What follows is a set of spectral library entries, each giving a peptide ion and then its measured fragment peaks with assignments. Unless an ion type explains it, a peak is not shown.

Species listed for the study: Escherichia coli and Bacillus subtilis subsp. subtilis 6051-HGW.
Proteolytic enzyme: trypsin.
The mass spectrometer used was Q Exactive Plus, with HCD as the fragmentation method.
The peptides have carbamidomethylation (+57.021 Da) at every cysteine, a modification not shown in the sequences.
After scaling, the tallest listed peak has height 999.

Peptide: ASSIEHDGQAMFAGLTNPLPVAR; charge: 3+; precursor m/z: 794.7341
175.119=72 "y1",183.149=56 "int(PL-28)",211.144=32 "int(PL)",
215.139=31 "int(LT)",216.098=56 "int(TN)",219.113=48 "int(FA)",
276.134=69 "int(FAG)",325.187=46 "int(NPL)",326.711=61 "y6(2+)",
350.152=35 "int(AMF)",425.249=61 "y4-17",442.277=391 "y4",
463.207=33 "b9(2+)",489.716=30 "b10-18(2+)",498.722=108 "b10(2+)",
555.364=47 "y5",564.243=59 "b11(2+)",625.290=30 "b6",
637.776=53 "b12(2+)",652.414=999 "y6",692.804=33 "b14-18(2+)",
701.801=53 "b14(2+)",740.323=36 "b7",766.457=441 "y7",
800.359=45 "b16-17(2+)",867.504=521 "y8",925.403=113 "b9",
980.593=57 "y9",996.438=238 "b10",1019.596=31 "y10-18",
1020.586=66 "y10-17",1037.609=264 "y10",1108.648=139 "y11",
1127.478=278 "b11",1255.722=62 "y12",1274.549=110 "b12",
1345.587=89 "b13",1402.606=153 "b14",1515.692=31 "b15"
Certainty: near certain

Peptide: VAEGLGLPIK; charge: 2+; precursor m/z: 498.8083
70.066=73 "imm. P",72.081=999 "imm. V",84.045=96 "imm. E-18",
84.081=68 "imm. K-17",86.097=208 "imm. L/I",102.055=64 "imm. E",
129.102=88 "y1-18",130.086=60 "y1-17",143.118=657 "a2",
147.113=156 "y1",171.113=590 "b2",173.092=86 "int(AE-28)",
183.149=65 "int(LP-28)",187.070=17 "int(EG)",201.087=73 "int(AE)",
211.144=59 "int(LP)",258.108=23 "int(AEG)",300.155=28 "b3",
339.170=37 "b4-18",357.179=19 "b4",357.249=544 "y3",
470.333=26 "y4",527.285=17 "b6",527.355=240 "y5",
640.437=30 "y6",697.459=297 "y7",808.490=29 "y8-18",
826.502=200 "y8"
Certainty: near certain

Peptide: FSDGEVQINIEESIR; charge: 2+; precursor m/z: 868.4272
120.080=691 "imm. F",235.108=110 "b2",302.097=136 "int(DGE)",
332.125=127 "b3-18",504.275=206 "y4",536.203=161 "b5",
633.323=491 "y5",635.266=117 "b6",746.405=159 "y6",
860.447=999 "y7",973.531=749 "y8",1101.590=941 "y9"
Certainty: near certain

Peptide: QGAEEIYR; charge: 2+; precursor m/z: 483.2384
84.045=104 "imm. E-18",86.097=616 "imm. L/I",101.071=55 "a1",
102.056=95 "imm. E",136.076=349 "imm. Y",168.077=102 "b2-18",
169.061=79 "b2-17",175.119=396 "y1",186.088=86 "b2",
201.088=81 "int(AE)",338.182=134 "y2",369.138=106 "b4-17",
451.266=300 "y3",474.234=999 "parent-18(2+)",580.308=327 "y4"
Certainty: near certain

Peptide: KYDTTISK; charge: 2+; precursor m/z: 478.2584
84.081=999 "imm. K-17",86.097=93 "imm. L/I",101.108=28 "a1",
129.102=679 "y1-18",130.087=52 "y1-17",136.076=33 "imm. Y",
147.113=126 "y1",216.134=37 "y2-18",234.146=263 "y2",
347.227=35 "y3",469.744=152 "parent-17(2+)",549.328=51 "y5",
664.350=112 "y6",827.410=103 "y7"
Certainty: near certain

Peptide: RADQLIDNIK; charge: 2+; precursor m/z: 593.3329
84.081=262 "imm. K-17",86.097=917 "imm. L/I",129.102=649 "y1-18",
130.086=504 "y1-17",147.113=540 "y1",260.196=147 "y2",
343.172=178 "b3",374.240=209 "y3",584.316=584 "b5",
697.394=159 "b6",812.426=830 "b7",826.459=132 "y7-17",
926.467=999 "b8"
Certainty: near certain